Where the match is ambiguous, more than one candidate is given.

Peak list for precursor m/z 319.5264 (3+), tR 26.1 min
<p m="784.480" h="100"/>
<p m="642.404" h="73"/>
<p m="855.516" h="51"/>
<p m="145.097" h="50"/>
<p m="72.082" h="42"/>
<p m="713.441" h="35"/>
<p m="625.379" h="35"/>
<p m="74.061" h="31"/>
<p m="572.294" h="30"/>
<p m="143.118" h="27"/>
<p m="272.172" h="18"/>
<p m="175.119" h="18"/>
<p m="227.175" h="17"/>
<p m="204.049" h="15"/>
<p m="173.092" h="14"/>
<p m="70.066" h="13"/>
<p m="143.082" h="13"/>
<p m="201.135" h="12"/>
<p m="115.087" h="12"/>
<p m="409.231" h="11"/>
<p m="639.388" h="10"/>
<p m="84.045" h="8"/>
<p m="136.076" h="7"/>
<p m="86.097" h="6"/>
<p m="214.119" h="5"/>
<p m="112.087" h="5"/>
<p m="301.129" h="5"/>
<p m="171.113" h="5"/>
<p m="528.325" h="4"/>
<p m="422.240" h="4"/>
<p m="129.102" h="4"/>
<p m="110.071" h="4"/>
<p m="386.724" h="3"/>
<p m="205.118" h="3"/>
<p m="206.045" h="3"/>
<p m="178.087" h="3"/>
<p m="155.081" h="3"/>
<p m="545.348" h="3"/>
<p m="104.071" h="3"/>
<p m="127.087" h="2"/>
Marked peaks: y1 +R 175.119 | y4 +TLR 545.348 | y5 +P 642.404 | y6 +A 713.441 | y7 +A 784.480 | y8 +A 855.516 | b2 +TA 173.092 | y4-NH3 528.325 | y5-NH3 625.379 | b2-H2O 155.081 | a1 74.061 | a2 145.097 | internal AA-CO 115.087 | internal AA 143.082 | internal AAA 214.119 | P immonium 70.066 | L/I immonium 86.097 | R-NH3 immonium 112.087
Candidate peptides:
  TAAAPTLRR | 0.99
Modifications: none
Elemental formula: C40H73N15O12
Cleavages seen: 6 of 8
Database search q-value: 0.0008
Protein: Uncharacterized protein C19orf47 (C19orf47, Q8N9M1)
Taxon: Homo sapiens
Measured neutral mass: 955.557 Da
Order not fixed by the main ion series: T6-R8

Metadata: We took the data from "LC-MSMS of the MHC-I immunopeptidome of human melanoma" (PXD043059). Material from Homo sapiens was analysed. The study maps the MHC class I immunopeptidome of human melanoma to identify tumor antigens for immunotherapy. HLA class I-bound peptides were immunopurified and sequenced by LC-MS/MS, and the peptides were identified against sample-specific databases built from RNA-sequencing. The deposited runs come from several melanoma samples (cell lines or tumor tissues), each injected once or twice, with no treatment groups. Sample details: extract: MHC class I immunoprecipitated peptides. The peptides under study were measured in the absence of a protease digestion step. Run on orbitrap.